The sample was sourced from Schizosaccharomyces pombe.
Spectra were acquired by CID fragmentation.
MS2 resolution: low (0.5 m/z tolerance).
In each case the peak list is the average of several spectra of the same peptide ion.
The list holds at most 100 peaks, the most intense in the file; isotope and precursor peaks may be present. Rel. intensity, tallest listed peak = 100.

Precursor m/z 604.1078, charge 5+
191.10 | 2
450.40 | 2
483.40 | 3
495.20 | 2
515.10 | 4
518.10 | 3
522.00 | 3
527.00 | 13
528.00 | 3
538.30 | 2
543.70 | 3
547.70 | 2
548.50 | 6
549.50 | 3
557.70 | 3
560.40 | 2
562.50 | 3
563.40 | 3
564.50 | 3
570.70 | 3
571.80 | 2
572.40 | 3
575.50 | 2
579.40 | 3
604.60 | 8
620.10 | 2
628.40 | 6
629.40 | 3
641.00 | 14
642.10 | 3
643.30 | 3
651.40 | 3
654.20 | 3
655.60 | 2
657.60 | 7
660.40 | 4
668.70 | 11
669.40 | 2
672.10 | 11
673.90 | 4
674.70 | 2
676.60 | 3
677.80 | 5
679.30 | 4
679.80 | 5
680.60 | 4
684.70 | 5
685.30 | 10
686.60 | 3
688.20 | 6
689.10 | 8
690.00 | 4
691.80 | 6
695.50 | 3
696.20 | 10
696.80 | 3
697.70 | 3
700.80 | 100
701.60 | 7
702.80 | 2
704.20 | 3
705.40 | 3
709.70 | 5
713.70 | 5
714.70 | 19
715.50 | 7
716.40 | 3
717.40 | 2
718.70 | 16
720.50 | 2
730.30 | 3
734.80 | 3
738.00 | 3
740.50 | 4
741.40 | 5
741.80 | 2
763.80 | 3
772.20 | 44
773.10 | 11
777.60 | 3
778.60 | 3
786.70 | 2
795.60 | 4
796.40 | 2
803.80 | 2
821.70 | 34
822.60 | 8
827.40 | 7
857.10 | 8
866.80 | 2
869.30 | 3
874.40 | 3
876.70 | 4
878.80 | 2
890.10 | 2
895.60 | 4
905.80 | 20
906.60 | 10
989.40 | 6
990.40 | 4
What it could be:
* FADGFM[+15.9949]IHSGQPAVDFIDSATRHVLLR	fairly high, 90%
Mods: oxidation on M6
Elemental formula: C135H206N38O39S
Intensity explained: 24%
Backbone bonds with an ion: 7 of 26
Stretches of unproven order: F1-F5, I7-Q11, P12-A13, F16-D18, S19-R27
Peak labels: 527.00 is y9²⁺ | 538.30 is b5 | 641.00 is y11²⁺ or y17-H2O³⁺ | 685.30 is b6 | 714.70 is y12²⁺ | 772.20 is y13²⁺ | 821.70 is y14²⁺ | 905.80 is y16²⁺